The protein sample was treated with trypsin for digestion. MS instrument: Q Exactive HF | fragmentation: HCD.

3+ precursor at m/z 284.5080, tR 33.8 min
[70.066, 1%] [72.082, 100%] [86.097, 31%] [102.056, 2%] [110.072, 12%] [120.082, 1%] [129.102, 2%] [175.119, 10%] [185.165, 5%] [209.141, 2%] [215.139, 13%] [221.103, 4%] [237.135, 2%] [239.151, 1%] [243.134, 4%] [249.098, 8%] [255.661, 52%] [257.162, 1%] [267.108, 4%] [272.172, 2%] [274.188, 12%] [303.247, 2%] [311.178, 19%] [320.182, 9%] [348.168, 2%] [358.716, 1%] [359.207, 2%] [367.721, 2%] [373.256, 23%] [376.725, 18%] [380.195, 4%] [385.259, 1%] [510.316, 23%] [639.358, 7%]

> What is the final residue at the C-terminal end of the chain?
Arginine, R.

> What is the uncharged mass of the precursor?
850.502 Da, from (m/z − 1.00728) × 3.

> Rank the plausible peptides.
VLEHVVR [0.99]

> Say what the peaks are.
m/z 72.082: immonium V
m/z 86.097: immonium L/I
m/z 102.056: immonium E
m/z 110.072: immonium H
m/z 175.119: y1
m/z 185.165: a2
m/z 209.141: int(HV-CO)
m/z 215.139: int(LE-CO)
m/z 237.135: int(HV)
m/z 243.134: int(LE)
m/z 249.098: int(EH-H2O)
m/z 255.661: y4++
m/z 257.162: y2-NH3
m/z 267.108: int(EH)
m/z 274.188: y2
m/z 311.178: y5-H2O++
m/z 320.182: y5++
m/z 367.721: y6-H2O++
m/z 373.256: y3
m/z 376.725: y6++
m/z 380.195: int(LEH)
m/z 510.316: y4
m/z 639.358: y5

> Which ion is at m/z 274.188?
Ion: y2. m/z: 274.188. Corresponds to the last 2 residues (VR), charge 1+.

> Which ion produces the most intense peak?
m/z 72.082 corresponds to immonium V, i.e. the immonium ion of valine.

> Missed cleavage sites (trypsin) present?
Zero.

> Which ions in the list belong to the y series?
y1, y2, y3, y4, y5 and y6.